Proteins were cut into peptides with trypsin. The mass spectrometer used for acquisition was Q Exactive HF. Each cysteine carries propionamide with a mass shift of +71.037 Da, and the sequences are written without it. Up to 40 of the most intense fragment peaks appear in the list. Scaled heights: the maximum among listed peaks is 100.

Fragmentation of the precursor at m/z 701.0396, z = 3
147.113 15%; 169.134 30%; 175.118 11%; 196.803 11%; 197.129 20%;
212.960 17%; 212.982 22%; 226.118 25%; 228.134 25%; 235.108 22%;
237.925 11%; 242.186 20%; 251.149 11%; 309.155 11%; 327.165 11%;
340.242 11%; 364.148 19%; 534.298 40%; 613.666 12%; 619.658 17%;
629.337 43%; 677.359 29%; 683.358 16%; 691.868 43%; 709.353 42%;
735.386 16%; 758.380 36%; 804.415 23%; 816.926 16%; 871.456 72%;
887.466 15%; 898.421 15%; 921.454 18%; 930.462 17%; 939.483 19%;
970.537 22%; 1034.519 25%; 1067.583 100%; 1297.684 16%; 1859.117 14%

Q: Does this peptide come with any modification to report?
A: Negative.

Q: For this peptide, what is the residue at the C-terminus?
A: Lysine, i.e. K.

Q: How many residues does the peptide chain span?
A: 17 residues in total.

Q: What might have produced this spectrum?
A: LKAYEAQTEPVLEYYRK (confident)

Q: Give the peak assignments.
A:
ion	m/z
y1	147.11
int. PV-CO	169.13
int. PV	197.13
int. AY	235.11
b2	242.19
int. AYE	364.15
y8 2+	534.30
y4	629.34
y5	758.38
b7	804.42
y6	871.46
b8-H2O	887.47
y15-H2O 2+	921.45
y15 2+	930.46
y7	970.54
b9	1034.52
y8	1067.58
y10	1297.68

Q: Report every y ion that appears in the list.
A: y1, y4, y5, y6, y7, y8, y10 and y15.